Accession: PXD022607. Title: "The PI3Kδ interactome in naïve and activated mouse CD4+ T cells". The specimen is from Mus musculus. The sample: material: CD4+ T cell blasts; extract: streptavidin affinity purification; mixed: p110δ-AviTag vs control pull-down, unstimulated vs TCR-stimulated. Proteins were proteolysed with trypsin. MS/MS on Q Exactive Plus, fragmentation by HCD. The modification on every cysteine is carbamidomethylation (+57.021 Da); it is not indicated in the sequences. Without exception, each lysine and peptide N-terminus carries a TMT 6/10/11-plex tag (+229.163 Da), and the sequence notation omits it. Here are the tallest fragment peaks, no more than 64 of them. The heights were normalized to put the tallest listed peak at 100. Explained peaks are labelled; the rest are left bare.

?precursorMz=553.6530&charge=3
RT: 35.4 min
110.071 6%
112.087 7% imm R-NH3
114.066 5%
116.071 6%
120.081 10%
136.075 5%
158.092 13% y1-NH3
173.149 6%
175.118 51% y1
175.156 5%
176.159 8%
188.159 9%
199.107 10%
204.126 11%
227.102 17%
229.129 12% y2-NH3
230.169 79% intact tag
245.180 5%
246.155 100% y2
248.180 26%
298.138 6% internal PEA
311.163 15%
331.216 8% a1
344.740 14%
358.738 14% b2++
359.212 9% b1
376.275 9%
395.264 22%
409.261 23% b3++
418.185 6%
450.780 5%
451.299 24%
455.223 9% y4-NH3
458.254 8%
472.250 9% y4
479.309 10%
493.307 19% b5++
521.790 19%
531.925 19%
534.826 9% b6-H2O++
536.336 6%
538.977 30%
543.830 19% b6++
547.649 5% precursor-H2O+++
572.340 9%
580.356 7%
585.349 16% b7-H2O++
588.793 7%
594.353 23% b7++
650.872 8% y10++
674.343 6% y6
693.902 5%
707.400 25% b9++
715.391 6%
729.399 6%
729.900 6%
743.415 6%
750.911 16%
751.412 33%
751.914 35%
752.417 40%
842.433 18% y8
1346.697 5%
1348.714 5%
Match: EKTPATTPEAR (0.99)
Modifications: only the fixed ones
Error: -2.0 ppm
Share of listed intensity explained: 49%
Backbone bonds with an ion: 8 of 10
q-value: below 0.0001
Protein: THO complex subunit 2 (Thoc2, B1AZI6)
Neutral mass: 1657.937 Da
Residues the ladder does not order: P4-A5, P8-E9